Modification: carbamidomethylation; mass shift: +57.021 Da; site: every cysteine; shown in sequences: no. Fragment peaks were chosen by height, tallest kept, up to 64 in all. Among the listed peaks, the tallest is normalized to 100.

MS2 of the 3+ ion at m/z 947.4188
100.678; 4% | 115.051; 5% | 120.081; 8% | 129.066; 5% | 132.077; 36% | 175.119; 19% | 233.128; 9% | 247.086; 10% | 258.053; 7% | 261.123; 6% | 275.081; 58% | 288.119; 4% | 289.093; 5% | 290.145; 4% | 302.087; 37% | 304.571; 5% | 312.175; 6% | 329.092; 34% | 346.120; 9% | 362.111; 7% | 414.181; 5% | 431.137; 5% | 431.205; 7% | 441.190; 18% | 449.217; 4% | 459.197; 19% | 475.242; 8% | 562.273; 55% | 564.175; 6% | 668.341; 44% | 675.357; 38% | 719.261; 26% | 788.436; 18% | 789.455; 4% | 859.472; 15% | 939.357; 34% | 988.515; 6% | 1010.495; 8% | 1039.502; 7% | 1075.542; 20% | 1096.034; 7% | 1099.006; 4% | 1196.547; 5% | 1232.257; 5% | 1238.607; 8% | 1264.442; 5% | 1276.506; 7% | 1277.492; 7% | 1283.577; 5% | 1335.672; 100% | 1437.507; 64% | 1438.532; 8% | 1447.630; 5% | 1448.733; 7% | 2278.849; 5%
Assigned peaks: 175.119 (y1 +R), 312.175 (y2 +H), 475.242 (y3 +Y), 562.273 (y4 +S), 675.357 (y5 +I), 788.436 (y6 +L), 859.472 (y7 +A), 988.515 (y8 +E), 1075.542 (y9 +S), 1238.607 (y10 +Y), 1335.672 (y11 +P), 668.341 (y11++), 1448.733 (y12 +L), 1196.547 (y21++), 1283.577 (y23++ +SS), 275.081 (b2 +NC), 362.111 (b3 +S), 564.175 (b5 +SD), 1264.442 (b12), 258.053 (b2-NH3), 431.137 (b4-H2O), 247.086 (a2), 233.128 (internal PY-CO), 261.123 (internal PY), 288.119 (internal SEA), 346.120 (internal DTE)
Suggested sequence: NCSSDSNGPDTEQLPYSEALISYHR (99%)
Modified residues: only the fixed ones
Formula: C118H178N34O46S
Error: -0.3 ppm
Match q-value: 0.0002
Precursor neutral mass: 2839.235 Da
Residues whose order the peaks leave open: N1-C2, S6-E12

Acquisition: The sample originates from Arabidopsis thaliana. Experimental condition: strain: Columbia-0; genotype: wild type. Proteins were proteolysed with trypsin. Setup: Q Exactive HF, HCD.